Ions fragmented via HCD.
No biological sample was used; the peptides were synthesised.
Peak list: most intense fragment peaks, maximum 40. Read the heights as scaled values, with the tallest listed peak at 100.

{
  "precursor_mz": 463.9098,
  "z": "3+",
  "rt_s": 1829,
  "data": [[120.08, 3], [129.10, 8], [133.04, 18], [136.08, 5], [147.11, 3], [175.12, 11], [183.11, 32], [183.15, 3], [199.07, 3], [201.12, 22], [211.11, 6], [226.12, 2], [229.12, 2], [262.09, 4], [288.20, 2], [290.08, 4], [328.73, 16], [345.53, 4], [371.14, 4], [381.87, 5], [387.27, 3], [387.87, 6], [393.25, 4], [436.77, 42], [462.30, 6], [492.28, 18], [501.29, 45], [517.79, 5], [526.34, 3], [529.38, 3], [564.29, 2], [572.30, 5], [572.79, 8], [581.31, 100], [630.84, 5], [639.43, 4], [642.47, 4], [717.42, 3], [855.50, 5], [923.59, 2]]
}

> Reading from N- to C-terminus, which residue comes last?
R, that is, arginine.

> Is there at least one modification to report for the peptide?
Yes - carbamidomethylation on C3.

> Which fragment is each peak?
175.12: y1 +R | 288.20: y2 +L | 387.27: y3 +V | 328.73: y5^2 +LR | 393.25: y6^2 +E | 436.77: y7^2 +S | 501.29: y8^2 +E | 581.31: y9^2 +C[Carbamidomethyl] | 387.87: y9^3 | 630.84: y10^2 +V | 229.12: b2 +EV | 526.34: y4-NH3 | 639.43: y5-NH3 | 855.50: y7-NH3 | 492.28: y8-H2O^2 | 572.30: y9-H2O^2 | 572.79: y9-NH3^2 | 211.11: b2-H2O | 371.14: b3-H2O | 201.12: a2 | 262.09: internal C[Carbamidomethyl]E-CO | 290.08: internal C[Carbamidomethyl]E | 133.04: C(cam) immonium

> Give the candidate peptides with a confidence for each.
EVC[Carbamidomethyl]ESELRVLR
ID confidence: 0.99